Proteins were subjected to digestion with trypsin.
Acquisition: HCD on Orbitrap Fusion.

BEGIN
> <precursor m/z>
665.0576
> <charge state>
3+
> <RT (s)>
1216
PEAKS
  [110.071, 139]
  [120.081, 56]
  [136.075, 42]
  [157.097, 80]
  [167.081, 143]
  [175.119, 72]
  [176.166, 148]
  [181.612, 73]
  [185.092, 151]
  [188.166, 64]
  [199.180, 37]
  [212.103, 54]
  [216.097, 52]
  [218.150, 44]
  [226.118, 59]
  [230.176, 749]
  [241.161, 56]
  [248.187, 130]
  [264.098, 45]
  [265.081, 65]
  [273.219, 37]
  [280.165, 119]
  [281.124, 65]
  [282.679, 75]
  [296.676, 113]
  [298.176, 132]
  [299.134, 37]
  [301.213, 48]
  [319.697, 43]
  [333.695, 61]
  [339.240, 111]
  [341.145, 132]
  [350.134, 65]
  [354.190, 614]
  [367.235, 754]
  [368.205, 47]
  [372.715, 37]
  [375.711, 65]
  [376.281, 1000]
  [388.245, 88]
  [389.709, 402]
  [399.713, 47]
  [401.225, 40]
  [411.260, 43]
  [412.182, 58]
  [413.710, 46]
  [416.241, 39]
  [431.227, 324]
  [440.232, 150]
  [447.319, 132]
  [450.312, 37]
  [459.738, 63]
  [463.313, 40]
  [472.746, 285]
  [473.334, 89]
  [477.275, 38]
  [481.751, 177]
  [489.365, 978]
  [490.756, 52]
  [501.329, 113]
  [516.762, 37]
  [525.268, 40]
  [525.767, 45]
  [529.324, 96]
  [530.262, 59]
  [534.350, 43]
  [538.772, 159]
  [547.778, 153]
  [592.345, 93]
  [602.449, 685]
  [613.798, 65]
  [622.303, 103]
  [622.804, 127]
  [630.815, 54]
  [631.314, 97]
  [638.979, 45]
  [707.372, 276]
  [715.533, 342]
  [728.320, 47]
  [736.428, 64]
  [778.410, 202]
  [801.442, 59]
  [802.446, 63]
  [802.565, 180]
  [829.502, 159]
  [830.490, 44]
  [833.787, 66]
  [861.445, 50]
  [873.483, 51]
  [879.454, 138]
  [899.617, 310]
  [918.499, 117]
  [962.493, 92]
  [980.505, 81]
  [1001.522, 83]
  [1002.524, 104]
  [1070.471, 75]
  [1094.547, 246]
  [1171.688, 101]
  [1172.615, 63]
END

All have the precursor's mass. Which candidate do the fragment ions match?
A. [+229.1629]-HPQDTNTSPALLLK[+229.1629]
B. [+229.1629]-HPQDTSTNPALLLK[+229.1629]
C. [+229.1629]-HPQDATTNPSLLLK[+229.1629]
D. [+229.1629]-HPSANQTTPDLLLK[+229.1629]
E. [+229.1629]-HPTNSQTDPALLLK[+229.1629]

Candidate C: [+229.1629]-HPQDATTNPSLLLK[+229.1629].

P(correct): 99%
Fragment annotation: H immonium = 110.07; int PS-CO = 157.10; int PS-H2O = 167.08; int PS = 185.09; int NP = 212.10; int TN = 216.10; int PQ = 226.12; int PSL-H2O = 280.17; int NPS-H2O = 281.12; b3(2+) = 296.68; int PSL = 298.18; int NPS = 299.13; a1 = 339.24; int PQD = 341.15; b4(2+) = 354.19; b1 = 367.24; y1 = 376.28; b5(2+) = 389.71; int PSLL = 411.26; int PQDA = 412.18; b6-H2O(2+) = 431.23; b6(2+) = 440.23; y6(2+) = 450.31; b7-H2O(2+) = 481.75; y2 = 489.37; b7(2+) = 490.76; b8-H2O(2+) = 538.77; b8(2+) = 547.78; b3 = 592.35; y3 = 602.45; b10-H2O(2+) = 630.82; b10-NH3(2+) = 631.31; b4 = 707.37; y4 = 715.53; b5 = 778.41; y5 = 802.57; b6-H2O = 861.45; b6 = 879.45; y6 = 899.62; b7-H2O = 962.49; b7 = 980.51; b8 = 1094.55